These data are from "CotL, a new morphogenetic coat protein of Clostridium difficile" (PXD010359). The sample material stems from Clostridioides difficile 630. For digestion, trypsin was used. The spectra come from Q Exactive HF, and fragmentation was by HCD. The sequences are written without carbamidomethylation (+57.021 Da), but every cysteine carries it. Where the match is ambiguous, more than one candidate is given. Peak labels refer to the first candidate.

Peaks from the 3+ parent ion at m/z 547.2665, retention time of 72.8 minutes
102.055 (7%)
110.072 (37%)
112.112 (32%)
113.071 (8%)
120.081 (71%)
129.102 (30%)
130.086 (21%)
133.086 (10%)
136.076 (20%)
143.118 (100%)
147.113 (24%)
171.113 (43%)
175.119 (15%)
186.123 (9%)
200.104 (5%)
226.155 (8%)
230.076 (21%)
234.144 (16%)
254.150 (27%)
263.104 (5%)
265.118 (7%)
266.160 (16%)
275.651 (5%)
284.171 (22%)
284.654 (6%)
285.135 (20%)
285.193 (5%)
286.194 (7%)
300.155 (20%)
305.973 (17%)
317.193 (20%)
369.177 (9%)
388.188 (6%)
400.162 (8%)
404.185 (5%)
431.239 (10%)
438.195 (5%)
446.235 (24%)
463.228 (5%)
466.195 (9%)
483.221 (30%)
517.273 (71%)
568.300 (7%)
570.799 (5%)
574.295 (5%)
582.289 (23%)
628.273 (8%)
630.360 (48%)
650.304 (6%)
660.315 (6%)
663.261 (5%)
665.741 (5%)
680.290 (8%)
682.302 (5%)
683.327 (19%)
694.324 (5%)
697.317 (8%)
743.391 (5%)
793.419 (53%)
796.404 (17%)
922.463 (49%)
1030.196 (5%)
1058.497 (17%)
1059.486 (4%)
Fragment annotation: Imm-F at 120.08, Imm-H at 110.07, a1 at 112.11, y1-H2O at 129.10, b4 at 483.22, b2 at 254.15, y1 at 147.11, b5 at 582.29, y2 at 284.17, y1-NH3 at 130.09, y5 at 683.33, y6 at 796.40, y8 at 1058.50, y2-H2O at 266.16, y3 at 431.24, b3 at 369.18, b4-NH3 at 466.20, internal-DHF at 400.16, b6 at 697.32, a2 at 226.16, b6-NH3 at 680.29, y4 at 568.30, y4++ at 284.65
Call: [Delta:H(2)C(2)]-INDNVDFLDHFHK
Confidence: very likely, 85%
PTMs: an acetaldehyde adduct on the N-terminus; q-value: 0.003; Protein: YmaF family (CD630_36200, Q181M3)